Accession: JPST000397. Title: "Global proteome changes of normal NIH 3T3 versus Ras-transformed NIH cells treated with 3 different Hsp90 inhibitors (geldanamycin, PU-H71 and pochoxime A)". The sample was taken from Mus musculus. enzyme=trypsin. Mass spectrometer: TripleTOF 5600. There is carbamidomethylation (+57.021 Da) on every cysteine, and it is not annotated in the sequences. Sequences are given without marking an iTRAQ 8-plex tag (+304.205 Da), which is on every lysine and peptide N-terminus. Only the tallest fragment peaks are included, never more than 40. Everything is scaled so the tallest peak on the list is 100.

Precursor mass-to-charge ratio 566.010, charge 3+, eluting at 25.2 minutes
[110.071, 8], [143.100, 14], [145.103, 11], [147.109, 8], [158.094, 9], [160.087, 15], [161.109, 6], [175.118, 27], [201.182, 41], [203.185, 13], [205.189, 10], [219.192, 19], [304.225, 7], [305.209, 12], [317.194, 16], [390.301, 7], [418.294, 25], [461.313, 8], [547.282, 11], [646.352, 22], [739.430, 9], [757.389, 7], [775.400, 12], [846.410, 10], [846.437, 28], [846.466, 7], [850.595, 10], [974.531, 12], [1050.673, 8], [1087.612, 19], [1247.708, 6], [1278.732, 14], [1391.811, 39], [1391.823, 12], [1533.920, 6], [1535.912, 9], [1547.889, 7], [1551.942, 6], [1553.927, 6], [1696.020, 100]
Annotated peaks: y1-NH3 (158.094) | y1 (175.118) | y3 (317.194) | a1 (390.301) | b1 (418.294) | b3 2+ (461.313) | y5 (547.282) | y6 (646.352) | y7-H2O (757.389) | y7 (775.400) | y8 (846.437) | b2 (850.595) | b4 (1050.673) | y9 (1278.732) | precursor (1696.020)
Sequence: LKAEVTEAAR
Confidence: secure, 99%
Elemental formula: C60[13C]14H130N20[15N]2O22 | Monoisotopic mass: 1695.0140 Da | Protein's organism: Mus musculus | Precursor neutral mass: 1695.008 Da | Order not fixed by the main ion series: T6-E7